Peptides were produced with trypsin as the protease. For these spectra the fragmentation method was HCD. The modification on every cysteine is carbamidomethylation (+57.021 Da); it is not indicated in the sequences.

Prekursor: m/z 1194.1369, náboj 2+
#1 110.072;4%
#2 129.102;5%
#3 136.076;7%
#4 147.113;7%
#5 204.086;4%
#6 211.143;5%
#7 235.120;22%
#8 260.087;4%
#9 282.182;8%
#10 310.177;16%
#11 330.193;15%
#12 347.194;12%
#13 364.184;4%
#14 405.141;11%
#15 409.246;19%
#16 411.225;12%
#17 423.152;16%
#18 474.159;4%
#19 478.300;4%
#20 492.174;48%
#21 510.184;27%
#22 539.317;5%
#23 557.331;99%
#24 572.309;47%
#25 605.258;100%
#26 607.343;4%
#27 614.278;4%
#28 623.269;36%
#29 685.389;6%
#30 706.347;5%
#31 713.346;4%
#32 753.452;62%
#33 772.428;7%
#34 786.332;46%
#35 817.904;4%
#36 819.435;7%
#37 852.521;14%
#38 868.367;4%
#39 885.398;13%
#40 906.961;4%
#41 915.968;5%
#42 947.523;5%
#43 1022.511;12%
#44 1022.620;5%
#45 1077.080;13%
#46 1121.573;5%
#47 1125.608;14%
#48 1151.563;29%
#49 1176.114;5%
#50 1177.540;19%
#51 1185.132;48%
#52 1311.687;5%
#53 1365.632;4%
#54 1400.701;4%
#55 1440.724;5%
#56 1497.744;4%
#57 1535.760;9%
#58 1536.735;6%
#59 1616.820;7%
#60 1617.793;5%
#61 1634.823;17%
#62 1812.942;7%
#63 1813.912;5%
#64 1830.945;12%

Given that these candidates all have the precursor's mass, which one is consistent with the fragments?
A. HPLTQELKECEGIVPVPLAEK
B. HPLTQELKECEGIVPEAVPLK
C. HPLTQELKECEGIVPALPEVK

The answer is A.

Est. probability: 99%
Peaks accounted for: 110.07 = imm. H, 129.10 = y(1)-H2O, 147.11 = y(1), 211.14 = int. PL, 235.12 = b(2), 282.18 = int. PLA, 330.19 = b(3)-H2O, 347.19 = y(3), 411.23 = int. PLAE, 478.30 = int. PVPLA, 539.32 = y(5)-H2O, 557.33 = y(5), 607.34 = int. PVPLAE, 706.35 = b(6), 753.45 = y(7), 817.90 = b(14)(2+), 819.44 = b(7), 852.52 = y(8), 906.96 = b(16)-H2O(2+), 915.97 = b(16)(2+), 947.52 = b(8), 1022.62 = y(10), 1077.08 = y(19)(2+), 1125.61 = y(20)(2+), 1185.13 = p-H2O(2+), 1311.69 = y(12), 1365.63 = b(11), 1440.72 = y(13), 1535.76 = b(13), 1616.82 = b(14)-H2O, 1617.79 = b(14)-NH3, 1634.82 = b(14), 1812.94 = b(16)-H2O, 1813.91 = b(16)-NH3, 1830.95 = b(16)